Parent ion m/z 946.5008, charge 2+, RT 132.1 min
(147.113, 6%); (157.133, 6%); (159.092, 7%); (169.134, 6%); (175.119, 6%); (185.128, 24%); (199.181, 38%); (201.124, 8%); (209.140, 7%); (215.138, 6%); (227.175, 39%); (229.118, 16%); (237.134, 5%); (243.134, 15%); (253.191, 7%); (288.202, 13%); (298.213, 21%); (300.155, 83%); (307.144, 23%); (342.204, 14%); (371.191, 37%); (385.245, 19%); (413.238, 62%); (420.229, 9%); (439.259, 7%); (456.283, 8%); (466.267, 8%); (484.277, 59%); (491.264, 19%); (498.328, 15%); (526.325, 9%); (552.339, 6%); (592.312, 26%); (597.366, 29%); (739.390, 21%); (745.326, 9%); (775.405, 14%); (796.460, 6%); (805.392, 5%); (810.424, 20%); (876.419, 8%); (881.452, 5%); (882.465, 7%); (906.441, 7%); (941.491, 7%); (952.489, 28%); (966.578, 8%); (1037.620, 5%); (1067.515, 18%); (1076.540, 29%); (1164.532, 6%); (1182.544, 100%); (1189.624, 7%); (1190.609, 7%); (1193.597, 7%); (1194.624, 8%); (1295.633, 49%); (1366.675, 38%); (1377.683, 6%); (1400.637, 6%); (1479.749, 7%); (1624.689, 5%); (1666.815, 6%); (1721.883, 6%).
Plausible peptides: {"ILADLAIN[Deamidated]DAAAFTALC[Carbamidomethyl]K": 0.90}
Formula: C84H138N20O27S
Theoretical neutral mass: 1890.9761 Da
Mass error: +5.8 ppm
Share of listed intensity explained: 70%
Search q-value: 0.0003
Protein match: Large ribosomal subunit protein bL20 (rplT, Q6MMK3)
Organism: Bdellovibrio bacteriovorus
Precursor neutral mass: 1890.987 Da
Order taken from the database: none
Marked peaks:
y1	147.11
internal LA-CO	157.13
internal LA	185.13
a2	199.18
internal DL-CO	201.12
b2	227.18
internal DL	229.12
b3	298.21
internal LAD	300.16
y2	307.14
internal ADLA	371.19
a4	385.25
b4	413.24
y3	420.23
y4	491.26
a5	498.33
b5	526.33
y5	592.31
b6	597.37
y6	739.39
y7	810.42
y8	881.45
y9	952.49
y10	1067.52
y11-H2O	1164.53
y11	1182.54
y12	1295.63
y13	1366.68
y14	1479.75

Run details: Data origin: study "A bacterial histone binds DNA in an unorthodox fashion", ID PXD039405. Sample details: organism: Bdellovibrio bacteriovorus; material: cells; extract: whole cell extract; method: Q Exactive, HCD, 120 min gradient. Proteins were subjected to digestion with trypsin. Fragmented using HCD.